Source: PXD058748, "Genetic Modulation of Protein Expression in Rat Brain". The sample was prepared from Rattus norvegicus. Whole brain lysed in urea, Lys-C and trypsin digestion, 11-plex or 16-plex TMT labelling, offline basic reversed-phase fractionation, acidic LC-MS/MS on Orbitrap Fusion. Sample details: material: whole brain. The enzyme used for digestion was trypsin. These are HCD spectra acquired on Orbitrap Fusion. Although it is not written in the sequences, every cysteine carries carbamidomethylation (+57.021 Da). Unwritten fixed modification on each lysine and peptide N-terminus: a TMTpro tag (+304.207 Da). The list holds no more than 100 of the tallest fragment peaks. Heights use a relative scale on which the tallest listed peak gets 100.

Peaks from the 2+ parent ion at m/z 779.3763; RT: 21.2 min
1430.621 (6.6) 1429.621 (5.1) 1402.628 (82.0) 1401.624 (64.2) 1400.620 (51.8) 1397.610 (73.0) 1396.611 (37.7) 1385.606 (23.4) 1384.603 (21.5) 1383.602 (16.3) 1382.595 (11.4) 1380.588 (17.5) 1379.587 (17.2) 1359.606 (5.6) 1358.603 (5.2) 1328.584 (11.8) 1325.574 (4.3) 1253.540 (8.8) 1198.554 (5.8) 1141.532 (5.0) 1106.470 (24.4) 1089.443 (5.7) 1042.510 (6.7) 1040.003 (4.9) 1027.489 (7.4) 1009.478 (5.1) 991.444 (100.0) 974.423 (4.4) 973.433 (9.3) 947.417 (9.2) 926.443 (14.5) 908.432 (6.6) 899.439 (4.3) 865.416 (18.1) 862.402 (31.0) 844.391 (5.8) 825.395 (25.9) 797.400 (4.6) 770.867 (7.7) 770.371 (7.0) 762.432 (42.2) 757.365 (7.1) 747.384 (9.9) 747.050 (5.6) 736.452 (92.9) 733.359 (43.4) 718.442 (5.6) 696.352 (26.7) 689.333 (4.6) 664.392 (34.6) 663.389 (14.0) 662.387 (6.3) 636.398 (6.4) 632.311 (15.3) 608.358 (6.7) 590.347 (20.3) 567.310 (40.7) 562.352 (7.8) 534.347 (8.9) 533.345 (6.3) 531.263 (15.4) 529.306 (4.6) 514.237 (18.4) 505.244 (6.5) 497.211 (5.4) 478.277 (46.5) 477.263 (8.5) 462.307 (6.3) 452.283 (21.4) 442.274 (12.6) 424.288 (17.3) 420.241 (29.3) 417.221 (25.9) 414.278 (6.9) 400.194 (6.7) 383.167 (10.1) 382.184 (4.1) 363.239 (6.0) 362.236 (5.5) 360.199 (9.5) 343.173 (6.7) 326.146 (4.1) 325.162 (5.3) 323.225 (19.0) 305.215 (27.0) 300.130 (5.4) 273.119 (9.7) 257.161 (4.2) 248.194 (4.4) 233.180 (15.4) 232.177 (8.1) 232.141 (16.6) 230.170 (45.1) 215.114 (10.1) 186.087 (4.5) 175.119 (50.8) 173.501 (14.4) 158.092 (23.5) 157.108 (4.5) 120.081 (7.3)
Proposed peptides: {"FDEETTNGQGR": 0.99}
Mods: only the fixed ones
Calculated monoisotopic mass: 1556.7392 Da
Mass error: -0.7 ppm
Explained intensity: 39%
Backbone bonds with an ion: 10 of 10
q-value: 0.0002
From protein: Tropomodulin-2 (Tmod2, P70566)
Residues: 149-159
Protein's organism: Rattus norvegicus
Measured neutral mass: 1556.738 Da
Stretches of unproven order: none
Assignments:
m/z 991.444: y(9)
m/z 175.119: y(1)
m/z 733.359: y(7)
m/z 567.310: b(2)
m/z 862.402: y(8)
m/z 305.215: tag ion
m/z 696.352: b(3)
m/z 825.395: b(4)
m/z 417.221: y(4)
m/z 1106.470: y(10)
m/z 158.092: y(1)-NH3
m/z 452.283: b(1)
m/z 514.237: y(5)-NH3
m/z 424.288: a(1)
m/z 232.141: y(2)
m/z 531.263: y(5)
m/z 632.311: y(6)
m/z 926.443: b(5)
m/z 215.114: y(2)-NH3
m/z 273.119: internal TNG
m/z 360.199: y(3)
m/z 973.433: y(9)-H2O
m/z 770.867: prec-NH3^2
m/z 1027.489: b(6)
m/z 120.081: imm F
m/z 770.371: prec-H2O^2
m/z 343.173: y(3)-NH3
m/z 400.194: y(4)-NH3
m/z 908.432: b(5)-H2O
m/z 1198.554: b(8)
m/z 844.391: y(8)-H2O
m/z 1089.443: y(10)-NH3
m/z 300.130: internal NGQ
m/z 1009.478: b(6)-H2O
m/z 1141.532: b(7)
m/z 797.400: a(4)
m/z 157.108: y(1)-H2O
m/z 974.423: y(9)-NH3